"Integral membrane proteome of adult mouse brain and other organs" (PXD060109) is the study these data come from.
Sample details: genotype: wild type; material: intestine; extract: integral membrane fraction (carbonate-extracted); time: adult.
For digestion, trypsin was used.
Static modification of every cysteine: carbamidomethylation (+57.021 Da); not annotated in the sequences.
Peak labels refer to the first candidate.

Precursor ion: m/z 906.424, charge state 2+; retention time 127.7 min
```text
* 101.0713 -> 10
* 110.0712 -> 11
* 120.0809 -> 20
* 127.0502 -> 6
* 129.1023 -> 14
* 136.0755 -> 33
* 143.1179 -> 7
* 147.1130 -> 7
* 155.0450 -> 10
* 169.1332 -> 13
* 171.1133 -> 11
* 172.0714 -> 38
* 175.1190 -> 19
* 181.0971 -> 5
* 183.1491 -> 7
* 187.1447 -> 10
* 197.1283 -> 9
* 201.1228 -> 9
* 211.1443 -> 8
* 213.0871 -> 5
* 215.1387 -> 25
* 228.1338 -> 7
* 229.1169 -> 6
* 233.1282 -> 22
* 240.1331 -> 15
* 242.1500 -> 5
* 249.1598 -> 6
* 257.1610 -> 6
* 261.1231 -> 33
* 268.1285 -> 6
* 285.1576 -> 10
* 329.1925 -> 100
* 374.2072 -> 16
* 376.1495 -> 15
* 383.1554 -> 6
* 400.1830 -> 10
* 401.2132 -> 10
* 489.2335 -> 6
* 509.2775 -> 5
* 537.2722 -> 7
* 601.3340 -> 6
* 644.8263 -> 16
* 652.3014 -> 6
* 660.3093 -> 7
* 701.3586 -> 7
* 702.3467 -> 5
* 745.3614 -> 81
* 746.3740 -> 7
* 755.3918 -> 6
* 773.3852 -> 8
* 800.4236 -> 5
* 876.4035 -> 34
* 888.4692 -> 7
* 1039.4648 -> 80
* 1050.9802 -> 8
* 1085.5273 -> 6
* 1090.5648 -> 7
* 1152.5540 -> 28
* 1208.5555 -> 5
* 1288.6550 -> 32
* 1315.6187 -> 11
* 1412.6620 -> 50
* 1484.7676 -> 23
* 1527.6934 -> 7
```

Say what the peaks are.
y(1) +R 175.1190, y(3) +GP 329.1925, y(7) 745.3614, y(8) +M 876.4035, y(9) +Y 1039.4648, y(10) +I 1152.5540, y(11) +Y 1315.6187, y(12) +P 1412.6620, y(13) +D 1527.6934, b(2) +GN 172.0714, b(3) +I 285.1576, b(4) +D 400.1830, b(6) +PY 660.3093, b(7) +I 773.3852, b(2)-NH3 155.0450, b(3)-NH3 268.1285, b(4)-NH3 383.1554, a(3) 257.1610, int. ID-CO 201.1228, int. DP 213.0871, int. NI 228.1338, int. ID 229.1169, int. PY-CO 233.1282, int. PY 261.1231, int. PYI 374.2072, int. DPY 376.1495, int. IDPY 489.2335, int. PYIY 537.2722, imm F 120.0809, imm Y 136.0755

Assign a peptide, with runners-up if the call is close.
GNIDPYIYMPFGN[Deamidated]GPR
Certainty: high, 98%
Runners-up: none in contention